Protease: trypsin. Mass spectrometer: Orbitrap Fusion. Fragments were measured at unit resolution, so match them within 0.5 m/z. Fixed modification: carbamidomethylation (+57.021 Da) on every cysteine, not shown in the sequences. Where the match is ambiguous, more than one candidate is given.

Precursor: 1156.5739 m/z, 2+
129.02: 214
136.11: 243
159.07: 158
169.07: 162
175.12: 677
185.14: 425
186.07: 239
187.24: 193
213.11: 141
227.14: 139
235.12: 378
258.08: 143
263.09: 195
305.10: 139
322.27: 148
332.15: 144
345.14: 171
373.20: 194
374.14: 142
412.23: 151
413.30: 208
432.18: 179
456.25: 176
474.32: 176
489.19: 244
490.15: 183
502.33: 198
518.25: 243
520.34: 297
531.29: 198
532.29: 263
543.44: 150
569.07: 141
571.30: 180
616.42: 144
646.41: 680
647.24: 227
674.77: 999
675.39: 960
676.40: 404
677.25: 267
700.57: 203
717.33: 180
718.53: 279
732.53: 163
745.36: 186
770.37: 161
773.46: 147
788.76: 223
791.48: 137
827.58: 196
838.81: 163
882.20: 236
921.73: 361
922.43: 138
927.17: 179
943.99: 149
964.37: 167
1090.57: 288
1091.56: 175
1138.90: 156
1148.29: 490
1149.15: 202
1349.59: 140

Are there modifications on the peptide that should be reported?
No modification to report.

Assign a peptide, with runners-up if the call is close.
YVASESVLDELEGEDRVVFR [99%]

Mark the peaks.
y11²⁺ = 674.77 | y1 = 175.12 | a2 = 235.12 | y4 = 520.34 | b5-H2O = 532.29 | y15²⁺ = 882.20 | y4-H2O = 502.33 | b2 = 263.09 | b9 = 964.37 | y12²⁺ = 732.53 | y2 = 322.27 | y6-H2O = 773.46 | y2-NH3 = 305.10 | y6 = 791.48

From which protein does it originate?
Phosphoribosylformylglycinamidine synthase subunit PurQ (purQ, I7FTA1), residues 148 to 167.

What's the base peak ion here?
The peak at m/z 674.77 is assigned to y11²⁺, which represents the last 11 residues (ELEGEDRVVFR), charge 2+.

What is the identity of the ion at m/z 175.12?
The identity of the m/z 175.12 peak is y1: the last residue (R), charge 1+.

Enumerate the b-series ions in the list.
b2 and b9.